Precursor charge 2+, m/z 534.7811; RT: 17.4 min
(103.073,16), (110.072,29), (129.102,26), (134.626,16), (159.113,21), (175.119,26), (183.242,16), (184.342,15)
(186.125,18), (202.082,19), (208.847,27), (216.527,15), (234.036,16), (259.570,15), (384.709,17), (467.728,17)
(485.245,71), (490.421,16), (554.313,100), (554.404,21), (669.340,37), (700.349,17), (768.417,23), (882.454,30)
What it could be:
1. VSNVDHNKR (confidence 0.99)
Modifications: none
Theoretical neutral mass: 1067.5472 Da
Error: +0.4 ppm
Intensity explained: 60%
Cleavages seen: 6 of 8
From protein: Large ribosomal subunit protein uL2m (MRPL2, Q5T653)
Residues: 247-255
Protein's organism: Homo sapiens
Neutral mass: 1067.548 Da
Order taken from the database: H6-K8
Labelled peaks: 175.119 is y1 +R | 554.313 is y4 +HNK | 669.340 is y5 +D | 768.417 is y6 +V | 384.709 is y6++ | 882.454 is y7 +N | 485.245 is y8++ +S | 159.113 is a2 | 202.082 is int. SN | 110.072 is immonium H

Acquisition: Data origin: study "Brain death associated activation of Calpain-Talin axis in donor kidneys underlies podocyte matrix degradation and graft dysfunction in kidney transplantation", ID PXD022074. This one is from Homo sapiens. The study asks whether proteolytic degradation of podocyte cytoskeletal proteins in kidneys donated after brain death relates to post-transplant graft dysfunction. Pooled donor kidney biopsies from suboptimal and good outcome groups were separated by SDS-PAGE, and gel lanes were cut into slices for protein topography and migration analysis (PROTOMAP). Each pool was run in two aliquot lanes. The sample: run type: fraction series; material: kidney cortex biopsy, pooled; fraction: gel slice 19. Proteolysis was carried out with trypsin. The experiment used Q Exactive HF as its mass spectrometer.